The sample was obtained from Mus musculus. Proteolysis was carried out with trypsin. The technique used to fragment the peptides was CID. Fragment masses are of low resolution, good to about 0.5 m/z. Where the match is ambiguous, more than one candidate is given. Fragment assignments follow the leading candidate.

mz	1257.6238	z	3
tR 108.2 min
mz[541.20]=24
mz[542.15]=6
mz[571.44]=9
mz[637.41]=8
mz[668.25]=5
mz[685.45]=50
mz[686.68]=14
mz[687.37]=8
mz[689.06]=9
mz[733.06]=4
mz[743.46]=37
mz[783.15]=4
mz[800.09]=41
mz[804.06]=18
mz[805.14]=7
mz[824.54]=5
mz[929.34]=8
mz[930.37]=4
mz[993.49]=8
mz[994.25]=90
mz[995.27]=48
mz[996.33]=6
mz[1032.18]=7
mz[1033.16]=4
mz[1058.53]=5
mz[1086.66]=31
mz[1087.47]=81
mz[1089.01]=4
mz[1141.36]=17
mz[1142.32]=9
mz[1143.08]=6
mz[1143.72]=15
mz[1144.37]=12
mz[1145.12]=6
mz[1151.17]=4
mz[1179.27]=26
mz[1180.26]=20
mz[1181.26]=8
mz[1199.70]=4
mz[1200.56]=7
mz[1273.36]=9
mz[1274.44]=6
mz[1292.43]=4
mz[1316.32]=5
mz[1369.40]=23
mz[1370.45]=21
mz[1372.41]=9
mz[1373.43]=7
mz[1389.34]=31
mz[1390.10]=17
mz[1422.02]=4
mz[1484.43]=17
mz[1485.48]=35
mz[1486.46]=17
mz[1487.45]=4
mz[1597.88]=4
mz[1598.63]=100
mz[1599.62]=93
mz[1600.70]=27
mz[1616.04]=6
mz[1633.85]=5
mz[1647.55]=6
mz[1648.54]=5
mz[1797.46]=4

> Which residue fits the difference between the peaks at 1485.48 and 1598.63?
The spacing of 113.15 matches leucine or isoleucine (L/I), whose residue mass is 113.08.

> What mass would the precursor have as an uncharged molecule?
Neutral mass: 3769.850 Da; formula: (m/z − 1.00728) × 3.

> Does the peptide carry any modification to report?
Yes, it has a TMT 6/10/11-plex tag on the N-terminus and a TMT 6/10/11-plex tag on K30.

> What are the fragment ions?
y3+ +YEK(+229.16) 668.25; y4+ +D 783.15; y6+ +PN 994.25; y7+ +F 1141.36; y7++ 571.44; y9+ +PM 1369.40; y9++ 685.45; y10+ +D 1484.43; y11+ +Y 1647.55; y16++ 1086.66; b3+ +(+229.16)-DPV 541.20; b7+ 929.34; b10+ +SAG 1144.37; b11+ +E 1273.36; b11++ 637.41; b12+ +V 1372.41; b13+ +L 1485.48; b13++ 743.46; b14+ +I 1598.63; b24++ 1389.34; b28++ 1633.85; y17++ or b20++ 1143.72; b3+ iso1 542.15; b7+ iso1 930.37; y6+ iso1 995.27; y7+ iso1 1142.32; b11+ iso1 1274.44; y9+ iso1 1370.45; b12+ iso1 1373.43; b13+ iso1 1486.46; b14+ iso1 1599.62; y11+ iso1 1648.54

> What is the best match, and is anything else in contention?
(+229.16)-DPVPSGFSAGEVLIPLADEYDPMFPNDYEK(+229.16)
Reliability: 99%
Alternatives: n/a

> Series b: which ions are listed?
b3, b7, b10, b11, b12, b13, b14, b24 and b28.

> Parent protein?
Splicing factor 45 (Rbm17, Q8JZX4), residues 81 to 110.